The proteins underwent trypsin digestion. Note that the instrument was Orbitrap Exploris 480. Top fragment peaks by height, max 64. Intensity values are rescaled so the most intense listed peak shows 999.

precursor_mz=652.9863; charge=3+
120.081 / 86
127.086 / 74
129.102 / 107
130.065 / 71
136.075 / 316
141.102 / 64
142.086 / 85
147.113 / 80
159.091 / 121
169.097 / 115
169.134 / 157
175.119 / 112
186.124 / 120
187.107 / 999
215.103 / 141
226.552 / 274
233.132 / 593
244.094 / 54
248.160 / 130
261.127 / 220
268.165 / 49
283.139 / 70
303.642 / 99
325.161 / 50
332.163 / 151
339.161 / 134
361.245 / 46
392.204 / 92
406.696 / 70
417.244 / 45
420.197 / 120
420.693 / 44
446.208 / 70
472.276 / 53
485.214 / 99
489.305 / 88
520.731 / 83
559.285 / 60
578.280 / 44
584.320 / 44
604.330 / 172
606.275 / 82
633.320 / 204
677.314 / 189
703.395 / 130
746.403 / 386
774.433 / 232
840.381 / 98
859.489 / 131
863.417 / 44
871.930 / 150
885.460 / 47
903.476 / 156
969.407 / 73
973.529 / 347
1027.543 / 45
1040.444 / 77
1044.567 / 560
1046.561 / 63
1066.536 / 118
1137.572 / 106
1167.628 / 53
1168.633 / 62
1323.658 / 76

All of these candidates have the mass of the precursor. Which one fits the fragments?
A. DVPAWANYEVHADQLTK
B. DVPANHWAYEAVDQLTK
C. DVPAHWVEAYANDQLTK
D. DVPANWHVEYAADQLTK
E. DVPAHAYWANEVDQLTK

Answer: B
Matched b and y ions stand at 8 for A, 15 for B, 8 for C, 11 for D and 9 for E.

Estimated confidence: firm
Ions assigned: 147.11 (y1), 248.16 (y2), 361.25 (y3), 489.31 (y4), 604.33 (y5), 703.40 (y6), 774.43 (y7), 903.48 (y8), 1066.54 (y9), 1137.57 (y10), 1323.66 (y11), 871.93 (y15²⁺), 215.10 (b2), 446.21 (b8²⁺), 677.31 (b12²⁺), 129.10 (y1-H2O), 472.28 (y4-NH3), 885.46 (y8-H2O), 863.42 (y15-NH3²⁺), 187.11 (a2), 268.17 (int VPA), 283.14 (int PAN), 420.20 (int PANH), 606.28 (int PANHW), 136.08 (imm(Y)), 159.09 (imm(W))
Further peaks fit a co-eluting peptide: M(+15.99)IANILSEIER, 2+, precursor 652.85. Ions: 175.12 (y1), 261.13 (b2), 332.16 (b3), 417.24 (y3), 633.32 (y5), 746.40 (y6), 859.49 (y7), 973.53 (y8), 1044.57 (y9)